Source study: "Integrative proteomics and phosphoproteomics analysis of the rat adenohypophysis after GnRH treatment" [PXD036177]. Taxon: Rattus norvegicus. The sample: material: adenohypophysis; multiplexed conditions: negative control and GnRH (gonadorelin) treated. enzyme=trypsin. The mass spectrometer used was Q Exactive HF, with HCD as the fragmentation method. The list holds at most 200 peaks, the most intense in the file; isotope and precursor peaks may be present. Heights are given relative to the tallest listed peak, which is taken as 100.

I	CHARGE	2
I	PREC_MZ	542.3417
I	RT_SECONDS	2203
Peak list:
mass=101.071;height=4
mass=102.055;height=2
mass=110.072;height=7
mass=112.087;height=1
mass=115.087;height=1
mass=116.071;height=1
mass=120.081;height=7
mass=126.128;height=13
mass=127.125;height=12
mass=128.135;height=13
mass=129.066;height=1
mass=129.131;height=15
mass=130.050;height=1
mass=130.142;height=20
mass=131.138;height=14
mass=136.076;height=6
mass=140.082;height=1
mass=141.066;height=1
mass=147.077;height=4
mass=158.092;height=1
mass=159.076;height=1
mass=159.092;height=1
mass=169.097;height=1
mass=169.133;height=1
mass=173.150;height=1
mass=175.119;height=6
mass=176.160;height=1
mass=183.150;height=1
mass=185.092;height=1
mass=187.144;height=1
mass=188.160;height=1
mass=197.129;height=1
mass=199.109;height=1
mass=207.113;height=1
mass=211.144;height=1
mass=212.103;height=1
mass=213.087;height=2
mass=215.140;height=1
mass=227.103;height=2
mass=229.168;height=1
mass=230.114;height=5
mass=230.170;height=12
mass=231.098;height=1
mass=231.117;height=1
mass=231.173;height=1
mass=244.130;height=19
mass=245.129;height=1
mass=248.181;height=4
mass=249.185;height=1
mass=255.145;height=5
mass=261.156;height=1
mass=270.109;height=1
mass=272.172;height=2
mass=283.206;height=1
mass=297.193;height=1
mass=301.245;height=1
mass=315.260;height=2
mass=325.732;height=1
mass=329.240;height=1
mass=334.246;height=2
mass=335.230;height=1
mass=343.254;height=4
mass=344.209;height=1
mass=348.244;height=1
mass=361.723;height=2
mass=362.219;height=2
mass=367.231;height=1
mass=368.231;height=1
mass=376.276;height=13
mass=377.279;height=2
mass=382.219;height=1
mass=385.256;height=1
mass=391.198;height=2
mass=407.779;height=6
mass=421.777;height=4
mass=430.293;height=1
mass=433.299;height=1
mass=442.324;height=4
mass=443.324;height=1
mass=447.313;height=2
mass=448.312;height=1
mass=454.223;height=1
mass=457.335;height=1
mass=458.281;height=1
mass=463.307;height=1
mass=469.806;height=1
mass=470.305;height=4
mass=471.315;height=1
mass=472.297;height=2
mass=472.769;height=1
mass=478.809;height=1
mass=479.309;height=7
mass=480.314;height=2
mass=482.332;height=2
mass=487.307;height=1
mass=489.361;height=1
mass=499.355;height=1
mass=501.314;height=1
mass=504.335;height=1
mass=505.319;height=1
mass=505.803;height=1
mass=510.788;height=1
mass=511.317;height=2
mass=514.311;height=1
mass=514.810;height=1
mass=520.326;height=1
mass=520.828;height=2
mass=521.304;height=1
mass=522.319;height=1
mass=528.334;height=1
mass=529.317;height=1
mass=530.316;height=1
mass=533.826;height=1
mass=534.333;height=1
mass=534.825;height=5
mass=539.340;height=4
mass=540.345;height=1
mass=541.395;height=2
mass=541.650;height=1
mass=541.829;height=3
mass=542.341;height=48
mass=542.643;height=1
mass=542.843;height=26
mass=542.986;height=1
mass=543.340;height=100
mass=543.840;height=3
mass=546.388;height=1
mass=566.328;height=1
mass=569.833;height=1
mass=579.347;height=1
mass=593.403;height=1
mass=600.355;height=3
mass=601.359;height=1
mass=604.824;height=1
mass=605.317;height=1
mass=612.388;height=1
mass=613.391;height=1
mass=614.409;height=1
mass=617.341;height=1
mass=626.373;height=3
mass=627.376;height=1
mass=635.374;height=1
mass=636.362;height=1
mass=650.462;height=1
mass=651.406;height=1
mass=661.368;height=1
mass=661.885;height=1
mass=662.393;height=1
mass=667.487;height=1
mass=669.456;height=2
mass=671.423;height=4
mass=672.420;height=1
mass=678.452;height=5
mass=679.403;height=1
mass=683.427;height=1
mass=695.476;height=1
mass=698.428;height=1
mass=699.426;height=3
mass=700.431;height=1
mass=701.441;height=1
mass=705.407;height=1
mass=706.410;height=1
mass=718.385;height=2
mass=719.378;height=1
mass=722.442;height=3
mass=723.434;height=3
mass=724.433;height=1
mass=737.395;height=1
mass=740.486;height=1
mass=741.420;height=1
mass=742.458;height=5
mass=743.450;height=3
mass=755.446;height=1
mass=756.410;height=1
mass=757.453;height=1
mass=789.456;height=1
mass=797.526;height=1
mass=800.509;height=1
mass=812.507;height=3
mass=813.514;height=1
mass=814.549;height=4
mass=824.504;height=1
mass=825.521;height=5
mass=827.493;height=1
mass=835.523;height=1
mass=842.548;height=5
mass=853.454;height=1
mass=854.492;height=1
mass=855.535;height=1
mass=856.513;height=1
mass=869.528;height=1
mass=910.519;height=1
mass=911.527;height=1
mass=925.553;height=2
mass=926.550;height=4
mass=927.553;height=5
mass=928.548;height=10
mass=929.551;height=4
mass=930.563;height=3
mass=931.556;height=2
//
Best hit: [+229.1629]-LEQVLPR
Match probability: 90%
Competing matches: n/a
Mods: a TMT 6/10/11-plex tag on the N-terminus
Calculated mass: 1082.6651 Da
Share of listed intensity explained: 36%
Bonds covered: 6 of 6
Assigned peaks:
| m/z | ion |
|---|---|
| 542.34 | p(2+) |
| 542.84 | p(2+) iso1 |
| 130.14 | tag reporter |
| 129.13 | tag reporter |
| 131.14 | tag reporter |
| 128.14 | tag reporter |
| 126.13 | tag reporter |
| 127.13 | tag reporter |
| 230.17 | whole tag |
| 175.12 | y1 |
| 255.15 | y2-NH3 |
| 101.07 | immonium Q |
| 343.25 | b1 |
| 699.43 | b4 |
| 812.51 | b5 |
| 600.36 | b3 |
| 102.06 | immonium E |
| 272.17 | y2 |
| 315.26 | a1 |
| 472.30 | b2 |
| 612.39 | y5 |
| 741.42 | y6 |
| 112.09 | immonium R-NH3 |
| 158.09 | y1-NH3 |
| 700.43 | b4 iso1 |
| 231.17 | whole tag iso1 |
| 813.51 | b5 iso1 |
| 533.83 | p-NH3(2+) |
| 613.39 | y5 iso1 |
| 601.36 | b3 iso1 |
| 385.26 | y3 |